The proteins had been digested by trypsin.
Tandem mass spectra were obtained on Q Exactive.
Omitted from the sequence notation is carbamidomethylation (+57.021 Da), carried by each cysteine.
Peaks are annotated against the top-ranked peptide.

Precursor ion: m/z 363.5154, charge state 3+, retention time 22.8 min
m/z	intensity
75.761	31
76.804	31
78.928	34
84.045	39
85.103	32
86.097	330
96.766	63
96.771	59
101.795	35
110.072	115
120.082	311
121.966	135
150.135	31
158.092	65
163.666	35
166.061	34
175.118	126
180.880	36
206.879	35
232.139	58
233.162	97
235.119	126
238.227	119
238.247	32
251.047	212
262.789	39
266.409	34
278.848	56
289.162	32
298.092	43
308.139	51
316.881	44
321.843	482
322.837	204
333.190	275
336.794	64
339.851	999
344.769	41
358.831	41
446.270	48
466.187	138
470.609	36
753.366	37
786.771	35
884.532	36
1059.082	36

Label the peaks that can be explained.
175.118 -> y1; 232.139 -> y2; 333.190 -> y3; 446.270 -> y4; 753.366 -> y6; 158.092 -> y1-NH3; 86.097 -> immonium L/I; 110.072 -> immonium H; 120.082 -> immonium F

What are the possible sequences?
  TPHCFLTGR (confidence 99%)

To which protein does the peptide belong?
Isoaspartyl peptidase/L-asparaginase (Asrgl1, Q8VI04), residues 135 to 143.

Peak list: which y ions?
y1, y2, y3, y4 and y6.